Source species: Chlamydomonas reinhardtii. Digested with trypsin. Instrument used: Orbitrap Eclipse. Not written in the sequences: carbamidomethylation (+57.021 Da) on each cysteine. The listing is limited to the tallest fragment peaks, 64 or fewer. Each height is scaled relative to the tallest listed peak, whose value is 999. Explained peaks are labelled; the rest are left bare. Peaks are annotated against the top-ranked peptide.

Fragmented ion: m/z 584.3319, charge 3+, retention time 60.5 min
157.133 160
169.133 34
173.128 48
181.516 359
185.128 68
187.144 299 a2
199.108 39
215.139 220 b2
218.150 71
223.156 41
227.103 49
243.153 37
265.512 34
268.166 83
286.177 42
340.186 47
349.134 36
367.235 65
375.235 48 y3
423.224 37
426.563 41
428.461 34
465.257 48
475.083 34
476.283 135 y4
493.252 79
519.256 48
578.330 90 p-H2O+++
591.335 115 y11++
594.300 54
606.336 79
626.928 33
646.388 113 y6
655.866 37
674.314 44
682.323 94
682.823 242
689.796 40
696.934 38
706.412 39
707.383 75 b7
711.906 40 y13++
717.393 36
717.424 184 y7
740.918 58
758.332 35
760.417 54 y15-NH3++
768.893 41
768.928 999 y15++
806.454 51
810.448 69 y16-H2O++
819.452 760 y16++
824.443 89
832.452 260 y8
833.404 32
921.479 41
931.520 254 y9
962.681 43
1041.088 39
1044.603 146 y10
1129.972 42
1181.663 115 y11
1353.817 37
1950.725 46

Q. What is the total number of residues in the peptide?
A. Length: 17 residues.

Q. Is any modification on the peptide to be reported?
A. No, nothing to report.

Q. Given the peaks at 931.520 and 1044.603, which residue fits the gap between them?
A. Delta = 113.083; match: leucine or isoleucine (L/I) (residue mass 113.084).

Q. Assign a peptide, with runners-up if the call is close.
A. ITGGLQHLVDAGLTSLR
Assignment confidence: 0.99